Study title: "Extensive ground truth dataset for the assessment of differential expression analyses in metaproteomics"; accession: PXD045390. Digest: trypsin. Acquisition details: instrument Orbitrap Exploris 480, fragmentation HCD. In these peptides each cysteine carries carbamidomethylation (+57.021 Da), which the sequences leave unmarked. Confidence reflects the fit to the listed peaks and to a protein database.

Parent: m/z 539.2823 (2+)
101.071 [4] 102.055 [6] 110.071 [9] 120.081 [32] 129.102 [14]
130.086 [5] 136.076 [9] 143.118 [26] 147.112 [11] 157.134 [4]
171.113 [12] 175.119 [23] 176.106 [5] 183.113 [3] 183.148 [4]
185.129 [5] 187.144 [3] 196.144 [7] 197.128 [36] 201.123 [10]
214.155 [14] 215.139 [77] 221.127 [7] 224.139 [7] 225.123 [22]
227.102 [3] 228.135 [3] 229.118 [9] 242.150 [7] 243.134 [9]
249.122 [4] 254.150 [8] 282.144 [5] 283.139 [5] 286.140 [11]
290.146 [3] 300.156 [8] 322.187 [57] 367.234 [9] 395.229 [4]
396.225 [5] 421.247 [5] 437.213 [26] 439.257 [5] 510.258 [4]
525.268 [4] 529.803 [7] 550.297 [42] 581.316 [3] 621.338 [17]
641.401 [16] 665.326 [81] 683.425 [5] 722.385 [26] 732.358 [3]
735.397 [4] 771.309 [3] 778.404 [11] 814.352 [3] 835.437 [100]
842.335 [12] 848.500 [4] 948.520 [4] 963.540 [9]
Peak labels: y1 +R (175.119); y2 +F (322.187); y3 +D (437.213); y4 +I (550.297); y5 +D (665.326); y6 +L (778.404); y7 +G (835.437); y8 +L (948.520); b2 +EL (243.134); b3 +G (300.156); b2-H2O (225.123); b3-H2O (282.144); b4-H2O (395.229); b5-H2O (510.258); a1 (102.055); a2 (215.139); internal LG-CO (143.118); internal LG (171.113); internal LD-CO (201.123); internal LD (229.118); internal GLD (286.140); Imm-F (120.081)
Best match: ELGLDIDFR
Assignment confidence: likely
Alternative assignments: ELGIDIDFR - unlikely
These differ only by I and L, which have the same mass.
Measured neutral mass: 1076.550 Da